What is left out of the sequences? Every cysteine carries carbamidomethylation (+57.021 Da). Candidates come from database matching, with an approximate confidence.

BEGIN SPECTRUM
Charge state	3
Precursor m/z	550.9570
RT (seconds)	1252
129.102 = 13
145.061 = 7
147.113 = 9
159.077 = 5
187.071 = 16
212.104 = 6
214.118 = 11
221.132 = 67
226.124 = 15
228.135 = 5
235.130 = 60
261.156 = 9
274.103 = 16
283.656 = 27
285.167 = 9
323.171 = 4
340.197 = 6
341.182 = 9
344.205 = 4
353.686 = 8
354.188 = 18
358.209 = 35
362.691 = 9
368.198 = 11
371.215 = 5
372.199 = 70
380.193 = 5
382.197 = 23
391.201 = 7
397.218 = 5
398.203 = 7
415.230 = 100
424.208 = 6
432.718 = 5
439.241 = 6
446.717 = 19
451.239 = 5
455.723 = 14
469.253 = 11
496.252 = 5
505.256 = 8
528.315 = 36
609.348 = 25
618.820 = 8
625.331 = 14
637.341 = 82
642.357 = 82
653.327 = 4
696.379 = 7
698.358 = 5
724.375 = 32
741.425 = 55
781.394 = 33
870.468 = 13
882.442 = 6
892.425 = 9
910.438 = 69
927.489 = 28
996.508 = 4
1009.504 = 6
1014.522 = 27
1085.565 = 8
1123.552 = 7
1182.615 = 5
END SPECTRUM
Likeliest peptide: RQSPPASGEVNLGPNK
Match probability: 0.99
Other possibilities: -
Modified residues: none
Matched intensity: 91%
Measured neutral mass: 1649.849 Da
Stretches of unproven order: R1-Q2
Assignments: y1-H2O 129.10, int(SG) 145.06, y1 147.11, int(AS) 159.08, int(GE) 187.07, int(PN) 212.10, int(VN) 214.12, b4-H2O(2+) 226.12, int(NL) 228.14, b4(2+) 235.13, y2 261.16, int(SGE) 274.10, b5(2+) 283.66, b2 285.17, y3-H2O 340.20, y3-NH3 341.18, a3 344.21, b7-H2O(2+) 353.69, b3-H2O 354.19, y3 358.21, b7(2+) 362.69, y7(2+) 371.22, b3 372.20, b8-H2O(2+) 382.20, b8(2+) 391.20, y4-H2O 397.22, y4-NH3 398.20, y4 415.23, b9-H2O(2+) 446.72, b4-H2O 451.24, b9(2+) 455.72, b4 469.25, b10-H2O(2+) 496.25, b10(2+) 505.26, y5 528.32, a6 609.35, b12(2+) 618.82, y6-NH3 625.33, b6 637.34, y6 642.36, a7 696.38, b7 724.38, y7 741.43, b8 781.39, y8 870.47, a9 882.44, b9-H2O 892.43, b9 910.44, y9 927.49, y10-H2O 996.51, b10 1009.50, y10 1014.52, y11 1085.57, b11 1123.55, y12 1182.62

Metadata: Experimental condition: run type: standard. Tandem mass spectra were obtained by HCD. These are synthetic peptides, not a digest.